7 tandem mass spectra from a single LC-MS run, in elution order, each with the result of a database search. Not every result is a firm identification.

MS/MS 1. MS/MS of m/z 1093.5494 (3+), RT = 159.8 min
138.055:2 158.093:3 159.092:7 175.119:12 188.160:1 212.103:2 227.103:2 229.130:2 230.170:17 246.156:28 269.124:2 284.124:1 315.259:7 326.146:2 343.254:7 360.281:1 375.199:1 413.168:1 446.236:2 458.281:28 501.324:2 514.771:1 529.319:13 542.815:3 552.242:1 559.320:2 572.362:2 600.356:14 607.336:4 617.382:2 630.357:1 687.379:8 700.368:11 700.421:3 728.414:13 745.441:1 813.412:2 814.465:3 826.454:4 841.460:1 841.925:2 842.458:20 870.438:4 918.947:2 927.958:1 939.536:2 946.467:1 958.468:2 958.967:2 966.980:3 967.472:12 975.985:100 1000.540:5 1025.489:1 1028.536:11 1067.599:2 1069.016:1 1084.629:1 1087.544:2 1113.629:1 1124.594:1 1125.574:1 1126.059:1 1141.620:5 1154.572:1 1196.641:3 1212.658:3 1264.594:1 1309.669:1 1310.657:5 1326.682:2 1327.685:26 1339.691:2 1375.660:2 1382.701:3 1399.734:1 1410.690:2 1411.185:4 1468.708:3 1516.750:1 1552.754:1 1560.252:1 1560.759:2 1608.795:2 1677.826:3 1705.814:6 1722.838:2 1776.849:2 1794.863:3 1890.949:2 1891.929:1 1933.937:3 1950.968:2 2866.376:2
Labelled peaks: y1 +R 175.119 | y2 +A 246.156 | y3 +E 375.199 | y4 +A 446.236 | y5 +L 559.320 | y6 +A 630.357 | y7 +G 687.379 | y10 +QIR 1084.629 | y10 2+ 542.815 | y11 2+ +E 607.336 | y13 +GE 1399.734 | y13 2+ 700.368 | y15 2+ +PE 813.412 | y16 2+ +G 841.925 | y17 2+ +G 870.438 | y19 +PN 1950.968 | y19 2+ 975.985 | y21 2+ +AD 1069.016 | y27 2+ 1410.690 | b1 +(+229.16)-I 343.254 | b2 +D 458.281 | b3 +A 529.319 | b4 +A 600.356 | b5 +Q 728.414 | b6 +N 842.458 | b7 +W 1028.536 | b8 +L 1141.620 | b9 +A 1212.658 | b10 +D 1327.685 | b27 2+ 1516.750 | y1-NH3 158.093 | y2-NH3 229.130 | y8-NH3 826.454 | y9-NH3 939.536 | y10-NH3 1067.599 | y11-NH3 1196.641 | y13-NH3 1382.701 | y15-NH3 1608.795 | y17-NH3 1722.838 | y18-NH3 2+ 918.947 | y19-NH3 1933.937 | y19-H2O 2+ 966.980 | y19-NH3 2+ 967.472 | b8-NH3 1124.594 | b10-H2O 1309.669 | b10-NH3 1310.657 | a1 315.259 | a3 501.324 | a4 572.362 | a5 700.421 | a6 814.465 | a7 1000.540 | a8 1113.629 | prec-NH3 3+ 1087.544 | int PN 212.103 | int PE 227.103 | int PNG 269.124 | int ADP 284.124 | int PNGG 326.146 | int PEGE 413.168 | int PNGGPE 552.242 | imm W 159.092 | whole tag 230.170 | y27 2+ 13C 1411.185
Putative peptide: (+229.16)-IDAAQNWLADPNGGPEGEEQIRGALAEAR with an M+1 precursor (0.99)
Explained intensity: 89%
Protein: Vinculin (VCL, P18206)
Observed mass: 3277.626 Da (M+1 peak)

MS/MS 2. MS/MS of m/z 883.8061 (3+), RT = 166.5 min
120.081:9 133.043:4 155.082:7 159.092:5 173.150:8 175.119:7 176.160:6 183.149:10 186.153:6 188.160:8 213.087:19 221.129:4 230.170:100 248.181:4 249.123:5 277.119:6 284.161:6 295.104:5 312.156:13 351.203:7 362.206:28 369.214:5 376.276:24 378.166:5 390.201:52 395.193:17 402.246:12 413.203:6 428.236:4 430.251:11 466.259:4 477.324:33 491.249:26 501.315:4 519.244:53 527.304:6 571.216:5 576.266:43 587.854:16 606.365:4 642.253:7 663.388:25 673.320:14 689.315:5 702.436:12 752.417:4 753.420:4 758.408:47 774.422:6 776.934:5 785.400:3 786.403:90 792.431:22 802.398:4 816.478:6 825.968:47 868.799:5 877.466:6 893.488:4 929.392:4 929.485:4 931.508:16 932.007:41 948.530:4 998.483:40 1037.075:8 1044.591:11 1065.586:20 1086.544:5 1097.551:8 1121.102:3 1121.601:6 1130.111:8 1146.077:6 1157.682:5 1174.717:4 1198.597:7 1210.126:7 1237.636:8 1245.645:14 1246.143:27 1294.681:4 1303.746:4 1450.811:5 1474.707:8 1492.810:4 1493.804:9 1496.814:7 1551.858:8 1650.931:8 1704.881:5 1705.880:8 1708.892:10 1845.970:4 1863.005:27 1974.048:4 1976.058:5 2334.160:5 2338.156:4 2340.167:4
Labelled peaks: y1 +K(+229.16) 376.276 | y2 +T 477.324 | y3 +E 606.365 | y4 +G 663.388 | y5 +E 792.431 | y6 +R 948.530 | y8 2+ +LL 587.854 | y9 +E 1303.746 | y10 +F 1450.811 | y11 +T 1551.858 | y12 +V 1650.931 | y12 2+ 825.968 | y14 +PD 1863.005 | y14 2+ 932.007 | y16 2+ +PI 1037.075 | y17 2+ +G 1065.586 | y18 2+ +E 1130.111 | b1 +(+229.16)-C(+57.02) 390.201 | b2 +E 519.244 | b3 +G 576.266 | b4 +P 673.320 | b5 +I 786.403 | b7 +PD 998.483 | b8 +V 1097.551 | b9 +T 1198.597 | b11 +FE 1474.707 | b17 2+ 1086.544 | y5-H2O 774.422 | y6-NH3 931.508 | y6-NH3 2+ 466.259 | y7-NH3 1044.591 | y8-NH3 1157.682 | y14-NH3 1845.970 | y18-H2O 2+ 1121.102 | y18-NH3 2+ 1121.601 | a1 362.206 | a2 491.249 | a5 758.408 | prec-H2O 3+ 877.466 | int GP 155.082 | int PD 213.087 | int TF-CO 221.129 | int TF 249.123 | int FE 277.119 | int PDV 312.156 | int TFE 378.166 | int PDVT 413.203 | int PDVTFE 689.315 | imm F 120.081 | imm C(cam) 133.043 | whole tag 230.170
Putative peptide: (+229.16)-C(+57.02)EGPIPDVTFELLREGETK(+229.16) with an M+1 precursor (0.99)
Explained intensity: 74%
Protein: Alpha-1B-glycoprotein (A1BG, P04217)
Observed mass: 2648.396 Da (M+1 peak)

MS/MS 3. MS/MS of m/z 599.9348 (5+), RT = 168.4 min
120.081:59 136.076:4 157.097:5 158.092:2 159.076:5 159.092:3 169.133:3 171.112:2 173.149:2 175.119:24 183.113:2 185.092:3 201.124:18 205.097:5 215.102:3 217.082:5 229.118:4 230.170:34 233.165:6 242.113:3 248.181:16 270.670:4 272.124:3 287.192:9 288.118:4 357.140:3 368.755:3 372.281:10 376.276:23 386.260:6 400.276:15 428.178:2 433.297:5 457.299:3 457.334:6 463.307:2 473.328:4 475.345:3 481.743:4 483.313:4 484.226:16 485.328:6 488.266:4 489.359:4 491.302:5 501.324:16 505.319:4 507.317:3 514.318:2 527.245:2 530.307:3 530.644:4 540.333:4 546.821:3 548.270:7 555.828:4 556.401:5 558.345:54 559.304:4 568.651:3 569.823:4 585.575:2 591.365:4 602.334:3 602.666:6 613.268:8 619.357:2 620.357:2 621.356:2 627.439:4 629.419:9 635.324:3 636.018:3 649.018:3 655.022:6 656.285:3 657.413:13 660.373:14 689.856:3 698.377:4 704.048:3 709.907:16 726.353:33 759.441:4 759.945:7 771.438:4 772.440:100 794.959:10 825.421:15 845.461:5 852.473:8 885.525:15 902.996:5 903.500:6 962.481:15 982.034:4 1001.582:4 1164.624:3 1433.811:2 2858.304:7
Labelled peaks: y1 +R 175.119 | y4 +GHD 484.226 | y5 +E 613.268 | y5 3+ 205.097 | y6 +L 726.353 | y7 +V 825.421 | y8 +H 962.481 | y8 2+ 481.743 | y9 2+ +K(+229.16) 660.373 | y10 2+ +V 709.907 | y11 2+ +V 759.441 | y12 2+ +A 794.959 | y12 3+ 530.307 | y13 2+ +D 852.473 | y13 3+ 568.651 | y14 2+ +T 902.996 | y14 3+ 602.334 | y15 3+ +T 636.018 | y16 2+ +G 982.034 | y16 3+ 655.022 | y17 3+ +F 704.048 | b1 +(+229.16)-G 287.192 | b2 +I 400.276 | b3 +T 501.324 | b4 +G 558.345 | b5 +V 657.413 | b6 +D 772.440 | b7 +L 885.525 | y1-NH3 158.092 | b3-H2O 483.313 | b4-H2O 540.333 | a2 372.281 | a3 473.328 | a5 629.419 | int GV 157.097 | int TG 159.076 | int AV 171.112 | int DL-CO 201.124 | int VD 215.102 | int TD 217.082 | int DL 229.118 | int GVD 272.124 | int TDA 288.118 | int VK(+229.16) 457.334 | int VVK(+229.16) 556.401 | int AVVK(+229.16) 627.439 | imm F 120.081 | whole tag 230.170 | y12 3+ 13C 530.644 | y14 3+ 13C 602.666 | y11 2+ 13C 759.945 | y14 2+ 13C 903.500
Putative peptide: (+229.16)-GITGVDLFGTTDAVVK(+229.16)HVLEGHDR with an M+1 precursor (0.99)
Explained intensity: 76%
Protein: Coatomer subunit alpha (COPA, P53621)
Observed mass: 2994.638 Da (M+1 peak)

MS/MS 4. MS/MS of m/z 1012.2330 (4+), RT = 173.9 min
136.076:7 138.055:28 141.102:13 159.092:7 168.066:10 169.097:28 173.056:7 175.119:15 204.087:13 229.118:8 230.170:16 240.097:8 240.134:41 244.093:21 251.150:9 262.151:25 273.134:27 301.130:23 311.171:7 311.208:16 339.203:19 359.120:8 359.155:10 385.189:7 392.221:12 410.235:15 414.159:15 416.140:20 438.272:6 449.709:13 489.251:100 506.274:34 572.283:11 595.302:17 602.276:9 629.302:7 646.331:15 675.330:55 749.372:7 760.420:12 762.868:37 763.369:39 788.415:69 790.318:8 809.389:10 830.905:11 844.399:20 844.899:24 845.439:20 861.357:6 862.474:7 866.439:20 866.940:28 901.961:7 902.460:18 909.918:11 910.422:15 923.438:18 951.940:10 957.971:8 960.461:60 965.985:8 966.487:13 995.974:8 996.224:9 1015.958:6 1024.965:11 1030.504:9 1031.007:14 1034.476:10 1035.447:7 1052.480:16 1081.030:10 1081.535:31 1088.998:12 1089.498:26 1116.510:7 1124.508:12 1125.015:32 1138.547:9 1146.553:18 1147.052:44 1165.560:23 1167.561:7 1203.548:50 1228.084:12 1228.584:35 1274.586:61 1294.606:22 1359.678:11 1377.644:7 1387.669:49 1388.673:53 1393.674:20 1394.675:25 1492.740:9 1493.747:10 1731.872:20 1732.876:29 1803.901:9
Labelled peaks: y1 +R 175.119 | y2 +S 262.151 | y4 +PF 506.274 | b3 +(+229.16)-GSD 489.251 | b4 +W 675.330 | b5 +L 788.415 | b6 +G 845.439 | b7 +D 960.461 | b9 +QD 1203.548 | b10 +A 1274.586 | b11 +I 1387.669 | b12 2+ +H 762.868 | b13 2+ +Y 844.399 | b14 2+ +M 909.918 | b16 2+ +TE 1024.965 | b17 2+ +Q 1088.998 | b18 2+ +A 1124.508 | y6-CH4SO 646.331 | y7-CH4SO 809.389 | y8-CH4SO 923.438 | y9-CH4SO 1052.480 | y10-CH4SO 1165.560 | y11-CH4SO 1294.606 | y12-CH4SO 1393.674 | y13-CH4SO 1492.740 | y16-CH4SO 1731.872 | b16-H2O 2+ 1015.958 | a5 760.420 | a11 1359.678 | int APA 240.134 | int APAA 311.171 | int PAAV 339.203 | int DQD 359.120 | int TEQ 359.155 | int GDQD 416.140 | int PAAVV 438.272 | imm Y 136.076 | imm W 159.092 | whole tag 230.170 | b12 2+ 13C 763.369 | b13 2+ 13C 844.899 | b14 2+ 13C 910.422 | b17 2+ 13C 1089.498 | b18 2+ 13C 1125.015 | b11 13C 1388.673 | y12-CH4SO 13C 1394.675 | y13-CH4SO 13C 1493.747 | y16-CH4SO 13C 1732.876
Putative peptide: (+229.16)-GSDWLGDQDAIHYMTEQAPAAVVELENYGM(+15.99)PFSR with an M+3 precursor (0.80) / (+229.16)-GSDWLGDQDAIHYMTEQAP(+15.99)AAVVELENYGMPFSR with an M+3 precursor (0.05) / none of these (0.15)
Too few site-determining ions to place the modification firmly.
Protein: Succinate dehydrogenase [ubiquinone] flavoprotein subunit, mitochondrial (SDHA, P31040)
Observed mass: 4044.903 Da (M+3 peak)

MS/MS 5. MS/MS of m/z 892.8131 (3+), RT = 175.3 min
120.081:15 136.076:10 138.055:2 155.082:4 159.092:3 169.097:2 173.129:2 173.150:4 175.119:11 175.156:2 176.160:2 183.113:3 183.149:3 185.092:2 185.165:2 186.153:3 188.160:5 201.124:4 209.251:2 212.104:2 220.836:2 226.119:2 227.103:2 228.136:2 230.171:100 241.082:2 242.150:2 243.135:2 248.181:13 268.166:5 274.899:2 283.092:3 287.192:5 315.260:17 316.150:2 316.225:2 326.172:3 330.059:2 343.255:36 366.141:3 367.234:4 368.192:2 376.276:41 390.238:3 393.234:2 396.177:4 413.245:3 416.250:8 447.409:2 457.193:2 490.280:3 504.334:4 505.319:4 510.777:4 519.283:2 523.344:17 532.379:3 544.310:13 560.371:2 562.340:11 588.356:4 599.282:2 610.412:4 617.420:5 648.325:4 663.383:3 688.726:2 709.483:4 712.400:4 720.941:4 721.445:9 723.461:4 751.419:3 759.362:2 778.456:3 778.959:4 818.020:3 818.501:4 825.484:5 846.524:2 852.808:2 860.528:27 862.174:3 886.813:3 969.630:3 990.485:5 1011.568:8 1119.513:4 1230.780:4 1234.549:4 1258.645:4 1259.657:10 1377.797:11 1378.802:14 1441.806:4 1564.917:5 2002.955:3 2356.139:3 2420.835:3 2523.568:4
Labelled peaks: y1 +K(+229.16) 376.276 | y2 +F 523.344 | y4 +TV 723.461 | y10 2+ 720.941 | y11 2+ +D 778.456 | b1 +(+229.16)-G 287.192 | b3 +MT 519.283 | b4 +E 648.325 | b7 +NEV 990.485 | b8 +E 1119.513 | b9 +D 1234.549 | a2 390.238 | imm F 120.081 | whole tag 230.171 | y10 2+ 13C 721.445 | y11 2+ 13C 778.959
Putative peptide: (+229.16)-GMTENEVEDRLTSFITVFK(+229.16) with an M+2 precursor (0.99)
Explained intensity: 36%
Protein: Cullin-2 (CUL2, Q13617)
Observed mass: 2675.417 Da (M+2 peak)

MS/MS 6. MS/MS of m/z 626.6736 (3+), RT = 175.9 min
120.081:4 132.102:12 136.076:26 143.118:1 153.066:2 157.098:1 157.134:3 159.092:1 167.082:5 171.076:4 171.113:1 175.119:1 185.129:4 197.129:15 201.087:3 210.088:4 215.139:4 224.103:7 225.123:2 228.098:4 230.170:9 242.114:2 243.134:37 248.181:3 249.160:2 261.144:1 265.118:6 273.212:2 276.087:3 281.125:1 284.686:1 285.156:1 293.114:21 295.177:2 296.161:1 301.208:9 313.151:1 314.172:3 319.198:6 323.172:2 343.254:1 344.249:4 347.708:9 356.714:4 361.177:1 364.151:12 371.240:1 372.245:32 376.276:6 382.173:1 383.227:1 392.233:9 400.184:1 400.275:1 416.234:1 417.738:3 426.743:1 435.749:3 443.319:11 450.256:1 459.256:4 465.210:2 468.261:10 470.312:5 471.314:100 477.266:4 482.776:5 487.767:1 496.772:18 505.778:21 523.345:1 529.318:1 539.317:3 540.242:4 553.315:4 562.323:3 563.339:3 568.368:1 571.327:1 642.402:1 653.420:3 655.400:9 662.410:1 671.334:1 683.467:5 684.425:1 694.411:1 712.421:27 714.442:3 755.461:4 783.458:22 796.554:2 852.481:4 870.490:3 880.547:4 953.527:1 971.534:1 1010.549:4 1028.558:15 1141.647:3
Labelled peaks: y1 +L 132.102 | y2 +E 261.144 | b1 +(+229.16)-A 301.208 | b2 +A 372.245 | b3 +V 471.314 | b4 +P 568.368 | b5 +S 655.400 | b6 +G 712.421 | b7 +A 783.458 | b8 +S 870.490 | b9 +T 971.534 | b10 +G 1028.558 | b11 +I 1141.647 | y2-H2O 243.134 | b6-H2O 694.411 | b8-H2O 852.481 | b9-H2O 953.527 | b10-H2O 1010.549 | a1 273.212 | a2 344.249 | a3 443.319 | a6 684.425 | a7 755.461 | int AV-CO 143.118 | int AL-CO 157.134 | int AV 171.113 | int AL 185.129 | int VP 197.129 | int EA 201.087 | int PSG-H2O 224.103 | int PSG 242.114 | int YE-CO 265.118 | int YE 293.114 | int EAL-H2O 296.161 | int PSGA 313.151 | int EAL 314.172 | int YEA 364.151 | int PSGAS 400.184 | imm Y 136.076 | whole tag 230.170
Putative peptide: (+229.16)-AAVPSGASTGIYEALEL (0.99)
Precursor mass error: +0.3 ppm
Explained intensity: 67%
Observed mass: 1876.999 Da

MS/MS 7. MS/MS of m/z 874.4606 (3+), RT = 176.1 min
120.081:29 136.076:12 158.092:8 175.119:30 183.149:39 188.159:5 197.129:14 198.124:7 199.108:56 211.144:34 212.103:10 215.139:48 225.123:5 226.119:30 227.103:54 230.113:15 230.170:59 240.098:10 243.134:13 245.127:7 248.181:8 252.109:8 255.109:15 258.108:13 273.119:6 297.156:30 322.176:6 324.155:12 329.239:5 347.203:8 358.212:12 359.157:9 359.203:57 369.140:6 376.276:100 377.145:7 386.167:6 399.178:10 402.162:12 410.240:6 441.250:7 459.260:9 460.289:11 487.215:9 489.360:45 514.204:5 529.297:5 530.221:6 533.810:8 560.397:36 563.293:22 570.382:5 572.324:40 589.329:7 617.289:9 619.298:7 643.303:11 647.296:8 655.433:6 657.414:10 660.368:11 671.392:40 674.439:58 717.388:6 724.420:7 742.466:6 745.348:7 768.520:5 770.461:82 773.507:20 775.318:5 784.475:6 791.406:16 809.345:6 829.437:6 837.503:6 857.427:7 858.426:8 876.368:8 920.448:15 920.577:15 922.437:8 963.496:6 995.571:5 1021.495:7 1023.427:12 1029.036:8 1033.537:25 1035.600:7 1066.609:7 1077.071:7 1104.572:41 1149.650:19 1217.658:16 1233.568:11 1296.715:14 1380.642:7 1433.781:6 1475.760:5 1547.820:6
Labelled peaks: y1 +R 175.119 | y3 +PS 359.203 | y7 809.345 | y8 +L 922.437 | b1 +(+229.16)-V 329.239 | b3 +QD 572.324 | b4 +V 671.392 | b5 +V 770.461 | b7 +PQ 995.571 | b8 +A 1066.609 | y1-NH3 158.092 | y2-NH3 245.127 | y7-CH4SO 745.348 | y8-CH4SO 858.426 | y9-CH4SO 1021.495 | a5 742.466 | imm Y 136.076 | whole tag 230.170
Putative peptide: (+229.16)-VQDVVPQALLDQYLSM(+15.99)TDPSR with an M+1 precursor (0.90)
Explained intensity: 24%
Protein: Serine/threonine-protein phosphatase 4 regulatory subunit 1 (PPP4R1, Q8TF05)
Observed mass: 2620.360 Da (M+1 peak)

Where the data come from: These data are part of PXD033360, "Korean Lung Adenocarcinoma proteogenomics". The origin of the sample is Homo sapiens. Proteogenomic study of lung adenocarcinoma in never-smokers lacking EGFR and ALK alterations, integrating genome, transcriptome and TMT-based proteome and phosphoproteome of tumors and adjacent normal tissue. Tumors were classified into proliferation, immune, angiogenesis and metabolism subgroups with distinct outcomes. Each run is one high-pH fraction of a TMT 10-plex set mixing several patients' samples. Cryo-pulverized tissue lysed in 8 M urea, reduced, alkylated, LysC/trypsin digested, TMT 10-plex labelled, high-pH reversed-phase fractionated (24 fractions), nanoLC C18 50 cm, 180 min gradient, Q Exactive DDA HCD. Sample details: material: lung tissue; clinical group: never-smoker lung adenocarcinoma without EGFR or ALK alteration; extract: tryptic peptides, high-pH reversed-phase fraction, global proteome; fraction: 7. Proteolysis: trypsin. Acquisition: HCD on Q Exactive.